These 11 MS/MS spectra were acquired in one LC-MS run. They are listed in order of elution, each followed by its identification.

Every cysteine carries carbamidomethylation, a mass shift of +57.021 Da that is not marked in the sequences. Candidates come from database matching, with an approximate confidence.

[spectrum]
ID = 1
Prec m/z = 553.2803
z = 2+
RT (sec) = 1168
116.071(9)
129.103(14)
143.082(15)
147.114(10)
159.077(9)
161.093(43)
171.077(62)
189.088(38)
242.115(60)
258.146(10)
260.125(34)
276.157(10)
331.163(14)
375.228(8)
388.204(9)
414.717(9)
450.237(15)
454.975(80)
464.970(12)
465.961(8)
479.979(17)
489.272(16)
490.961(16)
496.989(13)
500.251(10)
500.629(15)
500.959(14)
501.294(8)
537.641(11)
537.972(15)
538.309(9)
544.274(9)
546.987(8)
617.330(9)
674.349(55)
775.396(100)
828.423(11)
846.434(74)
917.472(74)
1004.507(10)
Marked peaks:
147.114	y1 +K
276.157	y2 +E
375.228	y3 +V
489.272	y4 +N
617.330	y5 +Q
674.349	y6 +G
775.396	y7 +T
388.204	y7++
846.434	y8 +A
917.472	y9 +A
1004.507	y10 +S
189.088	b2 +TS
260.125	b3 +A
331.163	b4 +A
129.103	y1-H2O
258.146	y2-H2O
828.423	y8-H2O
414.717	y8-H2O++
450.237	y9-H2O++
171.077	b2-H2O
242.115	b3-H2O
161.093	a2
544.274	precursor-H2O++
143.082	int AA
159.077	int SA
Rank 1: TSAATGQNVEK 99%
Modified residues: none | Stretches of unproven order: none

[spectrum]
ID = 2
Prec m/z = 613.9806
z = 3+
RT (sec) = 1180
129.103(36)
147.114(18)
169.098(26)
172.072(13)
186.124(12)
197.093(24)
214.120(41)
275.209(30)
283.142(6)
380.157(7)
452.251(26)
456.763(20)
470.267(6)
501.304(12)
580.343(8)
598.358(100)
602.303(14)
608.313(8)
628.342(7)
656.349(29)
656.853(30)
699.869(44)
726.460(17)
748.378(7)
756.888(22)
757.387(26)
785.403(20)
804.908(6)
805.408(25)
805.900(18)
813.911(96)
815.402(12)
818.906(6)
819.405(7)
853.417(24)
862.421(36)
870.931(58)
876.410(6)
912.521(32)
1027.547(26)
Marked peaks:
147.114	y1 +K
275.209	y2 +K
501.304	y4 +PE
598.358	y5 +P
726.460	y6 +K
912.521	y8 +GE
456.763	y8++
1027.547	y9 +D
656.349	y12++ +GNL
699.869	y13++ +S
756.888	y14++ +N
785.403	y15++ +G
813.911	y16++ +G
870.931	y17++ +N
214.120	b2 +VN
129.103	y1-H2O
580.343	y5-H2O
748.378	y14-NH3++
804.908	y16-H2O++
862.421	y17-NH3++
197.093	b2-NH3
186.124	a2
172.072	int NG
452.251	int EKPP
656.853	y12++ 13C
757.387	y14++ 13C
Rank 1: VNGGNSGNLDGEKPPEKK 99%
Modified residues: none | Stretches of unproven order: G7-L9, G11-E12, P15-E16

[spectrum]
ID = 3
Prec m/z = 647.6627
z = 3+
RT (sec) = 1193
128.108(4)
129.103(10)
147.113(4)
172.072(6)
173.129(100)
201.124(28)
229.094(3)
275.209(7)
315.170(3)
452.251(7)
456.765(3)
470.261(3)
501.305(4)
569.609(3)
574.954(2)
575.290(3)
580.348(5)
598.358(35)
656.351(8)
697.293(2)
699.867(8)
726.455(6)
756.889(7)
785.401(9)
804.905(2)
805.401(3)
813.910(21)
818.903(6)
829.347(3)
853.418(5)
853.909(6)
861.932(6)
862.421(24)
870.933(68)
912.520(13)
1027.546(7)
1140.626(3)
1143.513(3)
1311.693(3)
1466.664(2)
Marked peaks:
147.113	y1 +K
275.209	y2 +K
501.305	y4 +PE
598.358	y5 +P
726.455	y6 +K
912.520	y8 +GE
456.765	y8++
1027.546	y9 +D
1140.626	y10 +L
1311.693	y12 +GN
656.351	y12++
699.867	y13++ +S
756.889	y14++ +N
785.401	y15++ +G
813.910	y16++ +G
870.933	y17++ +N
201.124	b2 +TV
315.170	b3 +N
129.103	y1-H2O
580.348	y5-H2O
804.905	y16-H2O++
805.401	y16-NH3++
861.932	y17-H2O++
862.421	y17-NH3++
173.129	a2
172.072	int NG
229.094	int NGG
452.251	int EKPP
Rank 1: TVNGGNSGNLDGEKPPEKK 99%
Modified residues: none | Stretches of unproven order: T1-V2, G8-N9, G12-E13, P16-E17

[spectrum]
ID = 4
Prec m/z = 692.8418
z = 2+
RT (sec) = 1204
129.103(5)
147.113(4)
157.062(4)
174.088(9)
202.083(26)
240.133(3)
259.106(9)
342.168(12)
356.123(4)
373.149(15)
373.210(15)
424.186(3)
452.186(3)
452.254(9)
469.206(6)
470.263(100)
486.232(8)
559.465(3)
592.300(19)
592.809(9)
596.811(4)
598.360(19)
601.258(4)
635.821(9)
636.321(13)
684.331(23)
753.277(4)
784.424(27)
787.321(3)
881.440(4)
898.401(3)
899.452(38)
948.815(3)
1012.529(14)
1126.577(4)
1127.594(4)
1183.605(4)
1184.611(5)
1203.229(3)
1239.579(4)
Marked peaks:
147.113	y1 +K
373.210	y3 +PE
470.263	y4 +P
598.360	y5 +K
784.424	y7 +GE
899.452	y8 +D
1012.529	y9 +L
1126.577	y10 +N
1183.605	y11 +G
592.300	y11++
635.821	y12++ +S
202.083	b2 +NS
259.106	b3 +G
373.149	b4 +N
486.232	b5 +L
601.258	b6 +D
787.321	b8 +GE
129.103	y1-H2O
452.254	y4-H2O
881.440	y8-H2O
356.123	b4-NH3
469.206	b5-NH3
898.401	b9-NH3
174.088	a2
684.331	precursor-NH3++
636.321	y12++ 13C
1184.611	y11 13C
Rank 1: NSGNLDGEKPPEK 99%
Modified residues: none | Stretches of unproven order: G7-E8, P11-E12

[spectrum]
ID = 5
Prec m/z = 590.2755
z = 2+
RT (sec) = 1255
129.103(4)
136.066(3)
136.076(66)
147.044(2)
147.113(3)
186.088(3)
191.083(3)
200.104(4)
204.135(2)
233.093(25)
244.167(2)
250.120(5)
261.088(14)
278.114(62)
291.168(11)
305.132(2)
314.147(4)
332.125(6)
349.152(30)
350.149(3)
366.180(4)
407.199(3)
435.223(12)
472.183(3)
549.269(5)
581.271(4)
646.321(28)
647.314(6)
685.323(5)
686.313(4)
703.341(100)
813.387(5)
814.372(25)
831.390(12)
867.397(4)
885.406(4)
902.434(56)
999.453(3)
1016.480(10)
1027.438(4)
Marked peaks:
147.113	y1 +K
204.135	y2 +G
291.168	y3 +S
435.223	y5 +GS
549.269	y6 +N
646.321	y7 +P
703.341	y8 +G
831.390	y9 +Q
902.434	y10 +A
1016.480	y11 +N
278.114	b2 +YN
349.152	b3 +A
129.103	y1-H2O
685.323	y8-H2O
686.313	y8-NH3
813.387	y9-H2O
814.372	y9-NH3
407.199	y9-H2O++
885.406	y10-NH3
999.453	y11-NH3
261.088	b2-NH3
332.125	b3-NH3
250.120	a2
581.271	precursor-H2O++
186.088	int NA
200.104	int AQ
314.147	int NAQ
136.076	imm Y
Rank 1: YNAQGPNGSSGK 99%
Modified residues: none | Stretches of unproven order: G8-S9

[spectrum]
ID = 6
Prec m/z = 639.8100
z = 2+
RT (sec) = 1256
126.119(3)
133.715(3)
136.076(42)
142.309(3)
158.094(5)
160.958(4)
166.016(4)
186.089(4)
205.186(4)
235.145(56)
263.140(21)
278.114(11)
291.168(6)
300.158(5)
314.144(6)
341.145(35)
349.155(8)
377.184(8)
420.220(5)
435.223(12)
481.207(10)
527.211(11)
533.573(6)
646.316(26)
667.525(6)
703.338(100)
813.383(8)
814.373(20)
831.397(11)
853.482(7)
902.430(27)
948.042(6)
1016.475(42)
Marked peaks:
291.168	y3 +SGK
435.223	y5 +GS
646.316	y7 +PN
703.338	y8 +G
831.397	y9 +Q
902.430	y10 +A
1016.475	y11 +N
263.140	b2 +VY
377.184	b3 +N
813.383	y9-H2O
814.373	y9-NH3
235.145	a2
158.094	int NA-CO
186.089	int NA
278.114	int YN
314.144	int NAQ
136.076	imm Y
Rank 1: VYNAQGPNGSSGK 99%
Modified residues: none | Stretches of unproven order: V1-Y2, P7-N8, G9-S10, S11-K13

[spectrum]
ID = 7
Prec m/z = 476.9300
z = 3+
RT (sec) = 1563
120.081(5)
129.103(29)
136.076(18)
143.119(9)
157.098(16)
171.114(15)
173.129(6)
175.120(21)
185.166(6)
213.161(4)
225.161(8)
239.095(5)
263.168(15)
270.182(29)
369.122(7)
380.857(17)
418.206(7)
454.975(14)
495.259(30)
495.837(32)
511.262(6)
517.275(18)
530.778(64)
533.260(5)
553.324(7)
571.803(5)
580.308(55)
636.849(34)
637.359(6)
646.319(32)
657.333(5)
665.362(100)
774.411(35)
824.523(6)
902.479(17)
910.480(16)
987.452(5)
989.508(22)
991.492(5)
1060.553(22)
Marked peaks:
646.319	y6
774.411	y7 +K
902.479	y8 +Q
989.508	y9 +S
495.259	y9++
1060.553	y10 +A
530.778	y10++
580.308	y11++ +V
636.849	y12++ +L
665.362	y13++ +G
157.098	b2 +VG
270.182	b3 +L
171.114	y2-H2O
571.803	y11-NH3++
637.359	b7-H2O
129.103	a2
185.166	int LV-CO
213.161	int LV
Rank 1: VGLVASQKNDLDAV 90%
Modified residues: none | Stretches of unproven order: N9-V14

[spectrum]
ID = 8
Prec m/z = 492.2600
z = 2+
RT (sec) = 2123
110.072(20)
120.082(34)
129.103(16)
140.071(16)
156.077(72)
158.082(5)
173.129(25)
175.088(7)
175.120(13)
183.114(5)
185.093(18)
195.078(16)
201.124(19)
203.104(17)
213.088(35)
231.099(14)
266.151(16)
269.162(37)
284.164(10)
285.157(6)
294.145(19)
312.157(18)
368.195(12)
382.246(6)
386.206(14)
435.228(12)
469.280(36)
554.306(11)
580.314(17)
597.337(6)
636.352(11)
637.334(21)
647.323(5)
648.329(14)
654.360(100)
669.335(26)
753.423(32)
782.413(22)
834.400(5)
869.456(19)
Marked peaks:
156.077	y1 +H
269.162	y2 +L
382.246	y3 +L
469.280	y4 +S
597.337	y5 +Q
654.360	y6 +G
753.423	y7 +V
231.099	b2 +ET
580.314	y5-NH3
636.352	y6-H2O
637.334	y6-NH3
213.088	b2-H2O
312.157	b3-H2O
203.104	a2
173.129	int TV-CO
183.114	int TV-H2O
201.124	int TV
285.157	int VGQ
386.206	int TVGQ
110.072	imm H
Rank 1: ETVGQSLLH 90%
Modified residues: none | Stretches of unproven order: E1-T2

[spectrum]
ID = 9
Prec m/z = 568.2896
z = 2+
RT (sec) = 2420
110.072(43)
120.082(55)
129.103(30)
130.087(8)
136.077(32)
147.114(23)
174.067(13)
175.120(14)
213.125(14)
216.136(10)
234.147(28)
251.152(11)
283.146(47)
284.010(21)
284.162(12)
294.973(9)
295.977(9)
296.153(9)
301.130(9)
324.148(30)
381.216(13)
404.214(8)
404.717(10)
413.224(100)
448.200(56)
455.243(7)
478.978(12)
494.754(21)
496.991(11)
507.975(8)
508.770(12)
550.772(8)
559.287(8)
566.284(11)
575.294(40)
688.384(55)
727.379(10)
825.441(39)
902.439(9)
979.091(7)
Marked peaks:
147.114	y1 +K
234.147	y2 +S
381.216	y3 +F
575.294	y5 +GH
688.384	y6 +L
825.441	y7 +H
413.224	y7++
494.754	y8++ +Y
448.200	b3 +FYH
902.439	b7
129.103	y1-H2O
130.087	y1-NH3
216.136	y2-H2O
404.214	y7-H2O++
404.717	y7-NH3++
283.146	a2
559.287	precursor-H2O++
251.152	int HL
301.130	int YH
455.243	int LGHF
110.072	imm H
120.082	imm F
136.077	imm Y
Rank 1: FYHLGHFSK 99%
Modified residues: none | Stretches of unproven order: G5-H6

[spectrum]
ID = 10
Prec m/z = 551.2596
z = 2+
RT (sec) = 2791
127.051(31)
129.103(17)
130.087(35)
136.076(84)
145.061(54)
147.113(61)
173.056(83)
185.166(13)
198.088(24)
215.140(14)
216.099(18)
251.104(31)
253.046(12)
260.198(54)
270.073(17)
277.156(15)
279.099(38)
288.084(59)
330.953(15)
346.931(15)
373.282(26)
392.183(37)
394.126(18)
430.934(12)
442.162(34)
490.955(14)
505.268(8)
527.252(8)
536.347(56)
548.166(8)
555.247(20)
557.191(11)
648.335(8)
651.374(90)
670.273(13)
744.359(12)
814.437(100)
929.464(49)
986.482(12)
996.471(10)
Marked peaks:
147.113	y1 +K
260.198	y2 +I
373.282	y3 +L
536.347	y4 +Y
651.374	y5 +D
814.437	y6 +Y
929.464	y7 +D
986.482	y8 +G
173.056	b2 +DG
288.084	b3 +D
129.103	y1-H2O
130.087	y1-NH3
270.073	b3-H2O
548.166	b5-H2O
145.061	a2
251.104	int DY-CO
277.156	int YL
279.099	int DY
392.183	int DYL
394.126	int DYD
442.162	int YDY
505.268	int DYLI
555.247	int YDYL
557.191	int DYDY
136.076	imm Y
Rank 1: DGDYDYLIK 99%
Modified residues: none | Stretches of unproven order: none

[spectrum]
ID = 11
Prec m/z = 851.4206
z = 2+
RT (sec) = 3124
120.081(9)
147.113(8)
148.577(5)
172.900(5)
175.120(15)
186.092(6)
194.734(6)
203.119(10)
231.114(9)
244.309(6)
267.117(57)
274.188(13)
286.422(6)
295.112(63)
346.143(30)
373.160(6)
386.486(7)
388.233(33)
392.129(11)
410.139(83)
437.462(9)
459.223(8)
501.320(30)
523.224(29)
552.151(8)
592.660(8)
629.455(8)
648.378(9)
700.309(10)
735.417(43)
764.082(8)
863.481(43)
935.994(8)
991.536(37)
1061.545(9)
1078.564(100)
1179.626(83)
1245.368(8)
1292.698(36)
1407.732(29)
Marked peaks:
175.120	y1 +R
274.188	y2 +V
388.233	y3 +N
501.320	y4 +L
648.378	y5 +F
735.417	y6 +S
863.481	y7 +Q
991.536	y8 +Q
1078.564	y9 +S
1179.626	y10 +T
1292.698	y11 +L
1407.732	y12 +D
295.112	b2 +M(+15.99)F
410.139	b3 +D
523.224	b4 +L
1061.545	y9-NH3
231.114	b2-CH4SO
346.143	b3-CH4SO
392.129	b3-H2O
459.223	b4-CH4SO
267.117	a2
120.081	imm F
Rank 1: M(+15.99)FDLTSQQSFLNVR 99%
Modified residues: oxidation on M1 | Stretches of unproven order: M1-F2

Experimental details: In terms of species, the sample is from Homo sapiens. Fragmentation = HCD.